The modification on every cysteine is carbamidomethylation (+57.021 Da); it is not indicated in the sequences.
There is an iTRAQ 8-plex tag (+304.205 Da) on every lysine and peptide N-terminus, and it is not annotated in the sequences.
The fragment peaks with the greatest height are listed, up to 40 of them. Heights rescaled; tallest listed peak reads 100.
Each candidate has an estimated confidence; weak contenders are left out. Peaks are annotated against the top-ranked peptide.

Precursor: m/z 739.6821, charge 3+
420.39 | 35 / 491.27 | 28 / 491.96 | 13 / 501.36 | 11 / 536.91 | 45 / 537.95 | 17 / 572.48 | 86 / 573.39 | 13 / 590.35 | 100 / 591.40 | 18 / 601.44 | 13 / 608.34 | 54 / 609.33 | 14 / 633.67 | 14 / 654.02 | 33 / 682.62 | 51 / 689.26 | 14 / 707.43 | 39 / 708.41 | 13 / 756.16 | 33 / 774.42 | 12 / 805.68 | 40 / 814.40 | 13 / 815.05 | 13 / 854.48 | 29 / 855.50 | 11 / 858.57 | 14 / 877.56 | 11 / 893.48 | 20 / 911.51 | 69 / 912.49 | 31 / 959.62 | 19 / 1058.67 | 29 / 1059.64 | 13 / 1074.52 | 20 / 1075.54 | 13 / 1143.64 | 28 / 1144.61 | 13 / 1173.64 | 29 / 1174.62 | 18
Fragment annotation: 608.34 [y5], 707.43 [y6], 854.48 [y7], 911.51 [y8], 1074.52 [y9], 814.40 [y15(2+)], 590.35 [b3], 501.36 [b7(2+)], 536.91 [b8(2+)], 1143.64 [b9], 572.48 [b9(2+)], 654.02 [b10(2+)], 682.62 [b11(2+)], 756.16 [b12(2+)], 805.68 [b13(2+)], 893.48 [y8-H2O], 689.26 [y12(2+) or y6-H2O], 591.40 [b3 iso1], 609.33 [y5 iso1], 708.41 [y6 iso1], 855.50 [y7 iso1], 912.49 [y8 iso1], 1075.54 [y9 iso1], 1144.61 [b9 iso1]
Interpretation: GDIPPGCAAYGFVCDGTR
Est. probability: 0.90
Could also be: n/a
Molecular formula: C88[13C]7H145N26[15N]O30S2; Precursor error: -2.4 ppm; Matched intensity: 73%; Bonds covered: 8 of 17; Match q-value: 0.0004; Protein: Host cell factor 1 (Hcfc1, D3ZN95); Position in protein: 76-93; Order not fixed by the main ion series: G1-I3, P4-C7, C14-R18

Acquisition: Origin (species): Rattus rattus. The sample: material: INS-1E insulinoma cells; strain: INS-1E. Protease: trypsin. Measured on LTQ Orbitrap Velos (CID). Fragment m/z values are accurate only to about 0.5.